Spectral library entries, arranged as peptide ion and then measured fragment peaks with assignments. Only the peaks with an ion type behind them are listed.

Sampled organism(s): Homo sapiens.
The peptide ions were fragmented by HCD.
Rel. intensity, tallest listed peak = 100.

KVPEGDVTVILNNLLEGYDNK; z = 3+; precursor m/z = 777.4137
Mz 1292.646 int 16 ion y11
Mz 1275.622 int 9 ion y11-NH3
Mz 1179.566 int 38 ion y10
Mz 1162.539 int 15 ion y10-NH3
Mz 1151.666 int 15 ion b11
Mz 1065.522 int 22 ion y9
Mz 1038.583 int 68 ion b10
Mz 1010.588 int 6 ion a10
Mz 951.478 int 25 ion y8
Mz 925.499 int 93 ion b9
Mz 907.489 int 13 ion b9-H2O
Mz 897.503 int 8 ion a9
Mz 838.394 int 100 ion y7
Mz 826.430 int 29 ion b8
Mz 821.373 int 6 ion y7-NH3
Mz 808.420 int 34 ion b8-H2O
Mz 746.922 int 10 ion b14++
Mz 725.304 int 64 ion y6
Mz 708.288 int 9 ion y6-NH3
Mz 707.294 int 18 ion y6-H2O
Mz 690.381 int 19 ion b13++
Mz 681.869 int 7 ion b13-NH3++
Mz 626.316 int 9 ion b6
Mz 599.268 int 12 ion internal-PEGDVT
Mz 596.268 int 77 ion y5
Mz 576.340 int 7 ion b11++
Mz 539.246 int 14 ion y4
Mz 519.795 int 12 ion b10++
Mz 498.220 int 19 ion internal-PEGDV
Mz 463.256 int 8 ion b9++
Mz 455.260 int 14 ion internal-ILNN
Mz 454.248 int 20 ion b9-H2O++
Mz 404.714 int 12 ion b8-H2O++
Mz 399.152 int 29 ion internal-PEGD
Mz 376.183 int 30 ion y3
Mz 359.156 int 7 ion y3-NH3
Mz 342.178 int 23 ion internal-LNN
Mz 341.219 int 6 ion internal-ILN
Mz 261.156 int 42 ion y2
Mz 244.129 int 9 ion y2-NH3
Mz 229.093 int 15 ion internal-NN
Mz 228.170 int 13 ion b2
Mz 228.135 int 14 ion internal-LN
Mz 227.175 int 8 ion internal-IL
Mz 227.103 int 11 ion internal-PE
Mz 200.139 int 7 ion internal-LN-CO
Mz 199.180 int 9 ion internal-IL-CO
Mz 147.113 int 6 ion y1
Mz 136.076 int 8 ion imm(Y)
Mz 129.102 int 74 ion y1-H2O
Match confidence: 0.99